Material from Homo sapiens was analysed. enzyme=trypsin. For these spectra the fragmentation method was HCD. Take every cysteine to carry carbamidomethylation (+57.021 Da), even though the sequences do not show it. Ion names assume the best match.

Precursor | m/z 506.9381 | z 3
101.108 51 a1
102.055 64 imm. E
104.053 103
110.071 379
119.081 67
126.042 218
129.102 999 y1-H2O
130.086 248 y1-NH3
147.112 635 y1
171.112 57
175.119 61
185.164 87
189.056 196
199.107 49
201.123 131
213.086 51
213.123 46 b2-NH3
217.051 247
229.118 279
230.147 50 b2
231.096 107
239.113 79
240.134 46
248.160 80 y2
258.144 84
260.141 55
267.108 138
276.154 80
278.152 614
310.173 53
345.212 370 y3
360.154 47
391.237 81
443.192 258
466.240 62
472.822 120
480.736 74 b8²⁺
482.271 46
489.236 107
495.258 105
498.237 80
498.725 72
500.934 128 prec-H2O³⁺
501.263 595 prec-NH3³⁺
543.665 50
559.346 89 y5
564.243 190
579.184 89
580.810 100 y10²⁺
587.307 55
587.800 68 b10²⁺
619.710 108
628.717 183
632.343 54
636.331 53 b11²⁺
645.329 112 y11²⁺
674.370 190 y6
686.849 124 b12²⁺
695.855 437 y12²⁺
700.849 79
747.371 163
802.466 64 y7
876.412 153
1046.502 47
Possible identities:
1. KTETQEKN(+0.98)TLPTK | 99%
Theoretical neutral mass: 1517.7937 Da
Share of listed intensity explained: 46%
Cleavages seen: 9 of 12
Protein: Thymosin beta-10 (TMSB10, P63313)
Neutral mass: 1517.792 Da
Order not fixed by the main ion series: T4-E6, T9-L10